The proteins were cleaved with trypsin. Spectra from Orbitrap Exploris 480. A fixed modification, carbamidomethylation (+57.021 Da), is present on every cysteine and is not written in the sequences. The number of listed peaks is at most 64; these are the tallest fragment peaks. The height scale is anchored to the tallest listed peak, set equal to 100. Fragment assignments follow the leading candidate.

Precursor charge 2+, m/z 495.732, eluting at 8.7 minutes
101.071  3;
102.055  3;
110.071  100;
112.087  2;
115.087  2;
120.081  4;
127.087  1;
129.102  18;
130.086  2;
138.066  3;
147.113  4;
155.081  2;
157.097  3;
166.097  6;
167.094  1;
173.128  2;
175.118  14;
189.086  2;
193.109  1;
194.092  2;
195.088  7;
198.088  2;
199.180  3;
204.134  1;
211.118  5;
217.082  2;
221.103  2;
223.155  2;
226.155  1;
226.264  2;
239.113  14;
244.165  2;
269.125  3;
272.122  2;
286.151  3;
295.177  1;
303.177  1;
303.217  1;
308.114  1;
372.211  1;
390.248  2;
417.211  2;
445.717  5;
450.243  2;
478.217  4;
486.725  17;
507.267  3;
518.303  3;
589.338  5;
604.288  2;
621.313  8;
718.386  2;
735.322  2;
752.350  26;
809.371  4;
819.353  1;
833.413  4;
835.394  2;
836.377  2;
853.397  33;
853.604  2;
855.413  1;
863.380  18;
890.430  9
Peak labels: 175.118 is y1 +R, 303.177 is y2 +Q, 450.243 is y3 +F, 507.267 is y4 +G, 621.313 is y5 +N, 752.350 is y6 +M, 853.397 is y7 +T, 239.113 is b2 +HT, 286.151 is y2-NH3, 604.288 is y5-NH3, 735.322 is y6-NH3, 835.394 is y7-H2O, 836.377 is y7-NH3, 221.103 is b2-H2O, 211.118 is a2, 486.725 is p-H2O^2, 101.071 is imm Q, 110.071 is imm H, 112.087 is imm R-NH3, 120.081 is imm F
Leading candidate: HTMNGFQR - confident, 99%
Mods: none | Calculated mass: 989.4501 Da | Explained intensity: 63% | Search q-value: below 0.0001 | Neutral mass: 989.449 Da